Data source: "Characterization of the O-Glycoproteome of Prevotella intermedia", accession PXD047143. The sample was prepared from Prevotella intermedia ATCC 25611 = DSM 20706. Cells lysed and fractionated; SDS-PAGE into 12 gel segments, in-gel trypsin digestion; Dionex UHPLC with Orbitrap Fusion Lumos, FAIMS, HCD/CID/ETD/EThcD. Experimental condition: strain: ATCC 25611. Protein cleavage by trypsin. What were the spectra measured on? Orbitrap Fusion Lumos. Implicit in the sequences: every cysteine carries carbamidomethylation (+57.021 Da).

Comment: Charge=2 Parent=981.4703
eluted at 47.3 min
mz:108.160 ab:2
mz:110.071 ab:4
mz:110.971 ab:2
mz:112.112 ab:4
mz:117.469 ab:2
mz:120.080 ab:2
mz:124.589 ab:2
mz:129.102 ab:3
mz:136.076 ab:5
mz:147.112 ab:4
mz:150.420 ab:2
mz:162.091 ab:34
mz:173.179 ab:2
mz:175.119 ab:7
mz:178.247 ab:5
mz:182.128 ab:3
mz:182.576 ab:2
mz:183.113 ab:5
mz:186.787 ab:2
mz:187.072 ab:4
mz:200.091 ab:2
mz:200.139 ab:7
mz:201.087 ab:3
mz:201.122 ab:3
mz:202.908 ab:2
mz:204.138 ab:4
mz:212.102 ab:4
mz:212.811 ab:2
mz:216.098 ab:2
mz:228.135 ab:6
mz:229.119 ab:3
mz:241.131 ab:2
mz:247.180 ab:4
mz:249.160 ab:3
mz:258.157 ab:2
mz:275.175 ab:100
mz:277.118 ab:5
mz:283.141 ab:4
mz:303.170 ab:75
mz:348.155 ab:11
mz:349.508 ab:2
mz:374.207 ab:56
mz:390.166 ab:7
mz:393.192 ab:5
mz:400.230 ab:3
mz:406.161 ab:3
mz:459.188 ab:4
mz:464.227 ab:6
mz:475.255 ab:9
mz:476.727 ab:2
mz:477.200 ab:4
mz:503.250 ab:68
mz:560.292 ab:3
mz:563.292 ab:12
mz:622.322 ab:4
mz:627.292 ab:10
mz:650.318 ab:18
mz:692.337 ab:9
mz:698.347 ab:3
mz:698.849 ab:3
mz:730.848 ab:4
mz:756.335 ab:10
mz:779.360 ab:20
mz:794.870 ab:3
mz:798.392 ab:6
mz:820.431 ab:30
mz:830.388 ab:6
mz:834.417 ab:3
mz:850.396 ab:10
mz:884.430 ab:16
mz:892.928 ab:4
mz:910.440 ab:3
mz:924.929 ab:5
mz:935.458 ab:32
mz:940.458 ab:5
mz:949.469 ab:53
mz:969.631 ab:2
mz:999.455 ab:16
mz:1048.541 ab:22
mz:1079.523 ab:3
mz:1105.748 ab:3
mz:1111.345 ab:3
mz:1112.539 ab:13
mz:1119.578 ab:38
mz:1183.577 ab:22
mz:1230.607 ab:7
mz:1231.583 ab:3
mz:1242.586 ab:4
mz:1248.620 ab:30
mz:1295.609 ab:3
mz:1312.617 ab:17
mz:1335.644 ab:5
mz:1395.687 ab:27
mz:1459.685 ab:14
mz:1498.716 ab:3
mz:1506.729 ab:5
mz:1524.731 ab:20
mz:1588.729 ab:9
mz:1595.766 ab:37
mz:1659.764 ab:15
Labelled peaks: 175.119: y1 +R, 393.192: y3 +AM[+15.9949], 464.227: y4 +A, 627.292: y5 +Y, 756.335: y6 +E, 884.430: y7 +K, 999.455: y8 +D, 1112.539: y9 +L, 1183.577: y10 +A, 1312.617: y11 +E, 1459.685: y12 +F, 1588.729: y13 +E, 794.870: y13++, 1659.764: y14 +A, 830.388: y14++, 303.170: b2 +[+26.0157]-IY, 374.207: b3 +A, 503.250: b4 +E, 650.318: b5 +F, 779.360: b6 +E, 850.396: b7 +A, 1335.644: b11, 1498.716: b12 +Y, 258.157: y2-CH4SO, 400.230: y4-CH4SO, 563.292: y5-CH4SO, 692.337: y6-CH4SO, 820.431: y7-CH4SO, 935.458: y8-CH4SO, 1048.541: y9-CH4SO, 1119.578: y10-CH4SO, 1248.620: y11-CH4SO, 1395.687: y12-CH4SO, 1524.731: y13-CH4SO, 1595.766: y14-CH4SO, 798.392: y14-CH4SO++, 112.112: a1, 275.175: a2, 475.255: a4, 622.322: a5, 949.469: parent-CH4SO++, 201.087: internal-AE, 201.122: internal-LD-CO, 229.119: internal-LD, 277.118: internal-EF, 348.155: internal-AEF, 406.161: internal-EFE, 477.200: internal-AEFE, 120.080: imm(F), 136.076: imm(Y)
Suggested sequence: [+26.0157]-IYAEFEALDKEYAAM[+15.9949]R [high, 85%]
PTMs: an acetaldehyde adduct on the N-terminus and oxidation on M15; Share of listed intensity explained: 82%; Order not shown by the fragments: I1-Y2, A14-M15